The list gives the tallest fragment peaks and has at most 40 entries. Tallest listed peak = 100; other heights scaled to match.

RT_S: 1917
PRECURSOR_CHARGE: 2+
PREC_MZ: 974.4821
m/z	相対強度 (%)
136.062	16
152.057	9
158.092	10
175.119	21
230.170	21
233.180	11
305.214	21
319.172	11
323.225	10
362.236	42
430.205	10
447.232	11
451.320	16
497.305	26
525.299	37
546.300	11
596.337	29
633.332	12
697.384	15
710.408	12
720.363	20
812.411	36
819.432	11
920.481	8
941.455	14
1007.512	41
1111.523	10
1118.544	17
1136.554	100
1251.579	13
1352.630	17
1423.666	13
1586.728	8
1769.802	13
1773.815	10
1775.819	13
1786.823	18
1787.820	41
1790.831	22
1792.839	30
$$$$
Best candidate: (tmtpro)-GYATDESTVSSVQGSR
Estimated probability: 99%
Not ruled out: -
Mods: a TMTpro tag on the N-terminus
Theoretical neutral mass: 1946.9506 Da
Precursor error: -0.5 ppm
Explained intensity: 70%
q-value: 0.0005
Annotated peaks: 158.092 is y1-NH3 | 175.119 is y1 | 305.214 is tag ion | 319.172 is y3 | 362.236 is b1 | 430.205 is y4-NH3 | 447.232 is y4 | 497.305 is a2 | 525.299 is b2 | 546.300 is y5 | 596.337 is b3 | 633.332 is y6 | 697.384 is b4 | 720.363 is y7 | 812.411 is b5 | 819.432 is y8 | 920.481 is y9 | 941.455 is b6 | 1007.512 is y10 | 1111.523 is b8-H2O | 1118.544 is y11-H2O | 1136.554 is y11 | 1251.579 is y12 | 1352.630 is y13 | 1423.666 is y14 | 1586.728 is y15

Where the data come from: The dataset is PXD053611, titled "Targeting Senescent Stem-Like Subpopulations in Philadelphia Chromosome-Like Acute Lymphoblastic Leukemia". Sample: Mus musculus. The study looks for mechanisms of therapeutic escape in CRLF2-rearranged Ph-like acute lymphoblastic leukemia patient-derived xenografts treated in vivo with the JAK inhibitor ruxolitinib. Leukemia cells harvested at five treatment timepoints from two xenograft models were combined in one TMT16 phosphoproteomics pool. The pool was fractionated, and each run is one fraction. Sample conditions: run type: fraction series; material: leukemia cells from xenograft; health: CRLF2-rearranged Ph-like B-cell acute lymphoblastic leukemia; treatment: ruxolitinib in vivo; extract: TiO2 phosphopeptide enrichment; mixed channels: ruxolitinib 0, 3, 7, 28, 56 days in two xenograft models; fraction: 18. The peptides come from proteins digested with trypsin. Measured on Q Exactive HF (HCD).